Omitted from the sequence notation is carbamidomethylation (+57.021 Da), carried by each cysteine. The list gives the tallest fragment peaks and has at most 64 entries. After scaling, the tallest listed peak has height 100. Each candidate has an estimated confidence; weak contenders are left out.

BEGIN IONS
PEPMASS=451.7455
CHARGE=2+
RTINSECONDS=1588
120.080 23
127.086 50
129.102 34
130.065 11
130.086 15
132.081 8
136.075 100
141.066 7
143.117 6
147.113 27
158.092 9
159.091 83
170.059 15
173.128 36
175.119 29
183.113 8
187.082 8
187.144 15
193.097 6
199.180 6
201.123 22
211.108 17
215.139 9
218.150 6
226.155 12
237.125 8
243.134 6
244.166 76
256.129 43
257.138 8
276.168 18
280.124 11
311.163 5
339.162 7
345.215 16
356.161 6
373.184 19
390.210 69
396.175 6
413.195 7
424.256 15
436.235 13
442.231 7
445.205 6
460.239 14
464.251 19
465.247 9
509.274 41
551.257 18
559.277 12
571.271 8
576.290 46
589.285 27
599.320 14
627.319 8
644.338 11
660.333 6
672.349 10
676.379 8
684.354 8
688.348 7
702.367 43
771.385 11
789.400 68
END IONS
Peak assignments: y1-H2O (129.102); y1-NH3 (130.086); y1 (147.113); a2 (173.128); b2-H2O (183.113); b2 (201.123); y2-H2O (226.155); y2 (244.166); y3 (345.215); y4-H2O (442.231); y4 (460.239); y5-H2O (571.271); y5 (589.285); y6-H2O (684.354); y6 (702.367); y7-H2O (771.385); y7 (789.400)
Rank 1: LSLEDTPK
Match confidence: near certain
Other candidates: none found
Precursor mass error: +0.9 ppm | Share of listed intensity explained: 33% | Bonds covered: 7 of 7 | Residues whose order the peaks leave open: none

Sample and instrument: Organism of origin: Mus musculus. Sample details: material: liver; extract: carbamyl-lysine peptide immunoenrichment. The digestion used trypsin. Fragmentation by HCD; spectra measured on Orbitrap Fusion Lumos.